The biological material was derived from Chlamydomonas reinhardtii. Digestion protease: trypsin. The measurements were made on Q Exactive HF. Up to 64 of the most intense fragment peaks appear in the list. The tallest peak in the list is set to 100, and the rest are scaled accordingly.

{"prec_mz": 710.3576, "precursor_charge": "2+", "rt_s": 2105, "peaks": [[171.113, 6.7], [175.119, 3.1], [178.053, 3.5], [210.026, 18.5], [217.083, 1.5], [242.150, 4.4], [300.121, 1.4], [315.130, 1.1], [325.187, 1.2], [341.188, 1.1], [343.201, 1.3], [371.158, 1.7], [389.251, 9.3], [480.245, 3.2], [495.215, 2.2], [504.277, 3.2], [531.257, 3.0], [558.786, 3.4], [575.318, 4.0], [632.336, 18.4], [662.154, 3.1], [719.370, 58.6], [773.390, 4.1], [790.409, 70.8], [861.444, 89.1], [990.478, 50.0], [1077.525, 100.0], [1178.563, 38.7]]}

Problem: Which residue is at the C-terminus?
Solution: Residue: arginine (R).

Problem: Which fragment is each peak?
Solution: {"y1": 175.119, "y3": 389.251, "y4": 504.277, "y5": 575.318, "y6": 632.336, "y7": 719.370, "y8": 790.409, "y9": 861.444, "y10": 990.478, "y11": 1077.525, "y12": 1178.563, "b2": 171.113, "b3": 242.150, "b4": 343.201, "y8-NH3": 773.390, "b4-H2O": 325.187, "internal-SE": 217.083}

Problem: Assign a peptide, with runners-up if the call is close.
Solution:
1. VAATSEAASGADTLR (99%)

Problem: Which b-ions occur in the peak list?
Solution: b2, b3 and b4.

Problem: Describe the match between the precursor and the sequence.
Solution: The theoretical m/z is 710.3573, which gives an error of +0.4 ppm.

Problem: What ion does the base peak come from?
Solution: mz=1077.525; ion=y11; description=the last 11 residues (SEAASGADTLR), charge 1+

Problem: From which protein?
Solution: AAA+ ATPase domain-containing protein (CHLRE_07g352350v5, A0A2K3DLF7), residues 862 to 876.